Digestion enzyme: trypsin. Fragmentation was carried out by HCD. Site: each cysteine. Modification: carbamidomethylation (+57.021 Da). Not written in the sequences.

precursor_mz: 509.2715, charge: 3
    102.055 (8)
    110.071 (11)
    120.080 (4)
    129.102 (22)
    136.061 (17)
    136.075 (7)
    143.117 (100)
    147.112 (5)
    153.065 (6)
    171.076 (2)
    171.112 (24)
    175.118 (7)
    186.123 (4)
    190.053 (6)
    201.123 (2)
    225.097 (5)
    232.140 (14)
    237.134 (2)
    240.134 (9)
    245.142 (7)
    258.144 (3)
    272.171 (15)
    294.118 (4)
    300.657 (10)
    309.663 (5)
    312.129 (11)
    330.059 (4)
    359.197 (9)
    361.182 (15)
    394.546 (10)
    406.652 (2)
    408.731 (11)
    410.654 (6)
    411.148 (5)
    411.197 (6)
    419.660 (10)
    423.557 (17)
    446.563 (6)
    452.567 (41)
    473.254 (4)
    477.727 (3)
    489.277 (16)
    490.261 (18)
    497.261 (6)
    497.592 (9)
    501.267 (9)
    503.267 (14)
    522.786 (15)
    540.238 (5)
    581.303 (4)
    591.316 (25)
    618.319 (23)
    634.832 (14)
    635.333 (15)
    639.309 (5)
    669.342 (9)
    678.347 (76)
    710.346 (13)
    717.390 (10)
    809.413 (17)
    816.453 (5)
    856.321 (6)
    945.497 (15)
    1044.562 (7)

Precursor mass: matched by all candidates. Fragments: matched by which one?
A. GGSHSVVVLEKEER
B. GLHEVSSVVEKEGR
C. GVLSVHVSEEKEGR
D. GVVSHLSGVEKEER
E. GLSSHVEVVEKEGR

GLSSHVEVVEKEGR, choice E. Compare the matched b and y ions: 1 for A, 15 for B, 7 for C, 1 for D and 23 for E.

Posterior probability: 99%
Ion assignments: 143.117 = a2, 678.347 = y12^2, 452.567 = y12^3, 591.316 = y10^2, 171.112 = b2, 618.319 = y5, 490.261 = y13^3, 809.413 = b8, 423.557 = y11^3, 489.277 = y4, 361.182 = y3, 522.786 = y9^2, 945.497 = y8, 635.333 = y11^2 M+1, 232.140 = y2, 503.267 = p-18^3, 634.832 = y11^2, 710.346 = b7, 312.129 = internal SSH, 110.071 = immonium H, 408.731 = y7^2, 300.657 = y5-18^2, 717.390 = y6, 359.197 = y6^2, 240.134 = b3-18, 669.342 = y12-18^2, 102.055 = immonium E, 245.142 = y4^2, 1044.562 = y9, 175.118 = y1, 411.197 = internal SSHV, 225.097 = internal SH, 816.453 = y7, 309.663 = y5^2, 294.118 = internal SSH-18, 581.303 = b6, 473.254 = y8^2, 258.144 = b3, 201.123 = internal LS, 237.134 = internal HV